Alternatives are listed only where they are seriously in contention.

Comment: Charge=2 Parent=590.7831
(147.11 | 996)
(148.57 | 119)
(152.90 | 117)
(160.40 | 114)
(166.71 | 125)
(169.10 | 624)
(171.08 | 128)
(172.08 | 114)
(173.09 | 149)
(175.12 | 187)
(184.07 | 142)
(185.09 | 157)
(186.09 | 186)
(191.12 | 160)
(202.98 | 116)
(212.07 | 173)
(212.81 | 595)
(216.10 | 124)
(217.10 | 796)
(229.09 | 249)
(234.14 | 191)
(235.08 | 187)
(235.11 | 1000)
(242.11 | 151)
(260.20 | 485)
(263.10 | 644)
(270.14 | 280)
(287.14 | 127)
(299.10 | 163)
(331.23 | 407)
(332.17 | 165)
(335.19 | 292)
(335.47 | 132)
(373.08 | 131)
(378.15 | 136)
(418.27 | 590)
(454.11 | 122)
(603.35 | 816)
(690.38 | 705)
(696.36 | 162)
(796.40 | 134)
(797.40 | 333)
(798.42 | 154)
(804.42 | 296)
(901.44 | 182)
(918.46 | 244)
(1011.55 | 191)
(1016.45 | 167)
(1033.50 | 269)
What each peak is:
  147.11 y1+
  186.09 GQ internal
  216.10 QS internal
  229.09 NN internal
  235.11 a2+
  260.20 y2+
  263.10 b2+
  287.14 QSA internal
  331.23 y3+
  418.27 y4+
  603.35 y6+
  690.38 y7+
  804.42 y8+
  901.44 y9-NH3+
  918.46 y9+
  1016.45 b10-H2O+
  1033.50 y10+
Top hit: FDNNSGQSAIK (prob. 0.99)
Precursor error: -0.3 ppm; Bonds covered: 9 of 10; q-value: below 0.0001; Neutral mass: 1179.552 Da

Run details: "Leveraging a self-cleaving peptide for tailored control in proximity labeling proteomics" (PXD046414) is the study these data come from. Source species: Homo sapiens. Sample conditions: material: cells; extract: streptavidin pull-down of biotinylated proteins. Proteins were subjected to digestion with trypsin. Instrument = Q Exactive HF. Fragment peaks have been charge-reduced to 1+ wherever their charge could be determined.